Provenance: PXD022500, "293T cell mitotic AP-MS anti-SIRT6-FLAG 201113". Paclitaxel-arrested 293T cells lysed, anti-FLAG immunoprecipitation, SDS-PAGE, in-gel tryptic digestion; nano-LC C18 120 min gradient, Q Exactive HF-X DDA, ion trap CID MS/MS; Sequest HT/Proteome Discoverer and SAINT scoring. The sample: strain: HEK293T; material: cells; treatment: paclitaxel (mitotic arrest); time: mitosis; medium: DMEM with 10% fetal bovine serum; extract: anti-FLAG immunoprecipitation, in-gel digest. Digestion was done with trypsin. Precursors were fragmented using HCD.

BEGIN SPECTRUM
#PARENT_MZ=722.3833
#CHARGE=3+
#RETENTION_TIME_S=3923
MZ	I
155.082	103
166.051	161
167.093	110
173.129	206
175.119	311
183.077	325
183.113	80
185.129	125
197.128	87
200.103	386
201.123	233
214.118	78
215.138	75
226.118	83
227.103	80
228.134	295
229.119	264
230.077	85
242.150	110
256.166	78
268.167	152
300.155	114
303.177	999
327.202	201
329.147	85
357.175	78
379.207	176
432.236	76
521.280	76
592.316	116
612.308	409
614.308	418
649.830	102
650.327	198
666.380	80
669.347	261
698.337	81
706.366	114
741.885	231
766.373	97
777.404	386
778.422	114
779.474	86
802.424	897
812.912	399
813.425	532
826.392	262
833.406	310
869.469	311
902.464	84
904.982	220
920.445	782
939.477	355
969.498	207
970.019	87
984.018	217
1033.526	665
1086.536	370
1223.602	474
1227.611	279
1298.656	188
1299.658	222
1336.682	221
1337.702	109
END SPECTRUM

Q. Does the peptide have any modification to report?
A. Yes, it bears carbamidomethylation on H12.

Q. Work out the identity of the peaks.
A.
internal-IS-CO: 173.129
y1: 175.119
internal-IS-H2O: 183.113
internal-AL: 185.129
internal-IS: 201.123
internal-AAA: 214.118
b3: 228.134
internal-VE: 229.119
internal-ALA: 256.166
internal-AVE: 300.155
y2: 303.177
internal-ALAA: 327.202
b4: 357.175
internal-LAH[Carbamidomethyl]: 379.207
y11++: 614.308
y12++: 649.830
y13++: 706.366
y14++: 741.885
y15++: 777.404
y16++: 812.912
y8: 833.406
y17++: 869.469
y18++: 904.982
y9: 920.445
y19++: 969.498
y10: 1033.526
y11: 1227.611
y12: 1298.656
y12 M+1: 1299.658

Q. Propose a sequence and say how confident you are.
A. GAVEALAAALAH[Carbamidomethyl]ISGATSVDQR [fairly high, 90%]

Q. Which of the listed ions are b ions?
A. b3 and b4.

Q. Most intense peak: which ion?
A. You are looking at y2 at m/z 303.177, which corresponds to the last 2 residues (QR), charge 1+.

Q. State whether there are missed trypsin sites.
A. Missed cleavages: none.

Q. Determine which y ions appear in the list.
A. y1, y2, y8, y9, y10, y11, y12, y13, y14, y15, y16, y17, y18 and y19.